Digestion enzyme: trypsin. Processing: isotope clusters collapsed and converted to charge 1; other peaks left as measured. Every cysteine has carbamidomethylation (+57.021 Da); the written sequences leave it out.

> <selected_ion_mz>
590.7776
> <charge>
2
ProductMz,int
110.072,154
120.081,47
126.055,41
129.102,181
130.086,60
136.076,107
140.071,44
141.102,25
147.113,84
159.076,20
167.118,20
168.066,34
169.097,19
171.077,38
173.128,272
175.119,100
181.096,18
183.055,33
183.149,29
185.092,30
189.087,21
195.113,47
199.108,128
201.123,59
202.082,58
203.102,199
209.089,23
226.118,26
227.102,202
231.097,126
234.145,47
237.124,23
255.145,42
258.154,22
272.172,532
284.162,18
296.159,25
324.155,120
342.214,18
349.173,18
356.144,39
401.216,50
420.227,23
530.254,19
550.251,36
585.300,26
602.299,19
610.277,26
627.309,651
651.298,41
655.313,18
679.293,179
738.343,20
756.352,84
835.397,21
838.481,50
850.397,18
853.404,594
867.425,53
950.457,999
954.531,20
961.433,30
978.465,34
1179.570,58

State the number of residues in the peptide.
The peptide is 10 residues long.

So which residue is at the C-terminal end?
Arginine (R).

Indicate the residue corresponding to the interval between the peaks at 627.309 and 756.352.
The spacing comes out at 129.043. That corresponds to glutamate (E), residue mass 129.043.

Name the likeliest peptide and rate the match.
TEPPEPEEPR - 99%

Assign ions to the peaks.
y1 +R = 175.119, y2 +P = 272.172, y3 +E = 401.216, y4 +E = 530.254, y5 +P = 627.309, y6 +E = 756.352, y7 +P = 853.404, y8 +P = 950.457, b2 +TE = 231.097, b6 = 651.298, y2-NH3 = 255.145, y5-NH3 = 610.277, y6-H2O = 738.343, y7-H2O = 835.397, a2 = 203.102, internal PP-CO = 167.118, internal PP = 195.113, internal EP-CO = 199.108, internal EP = 227.102, internal EPP = 324.155, internal EPE = 356.144, internal PPEPE = 550.251, internal PPEPEE = 679.293

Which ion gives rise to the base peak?
Identity of m/z 950.457: y8 - the last 8 residues (PPEPEEPR), charge 1+.

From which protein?
Proline-, glutamic acid- and leucine-rich protein 1 (LOC118275831, A0A9R0DQJ3, Spodoptera frugiperda), residues 55 to 64.

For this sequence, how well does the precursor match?
The error is -0.1 ppm, given a calculated m/z of 590.7777.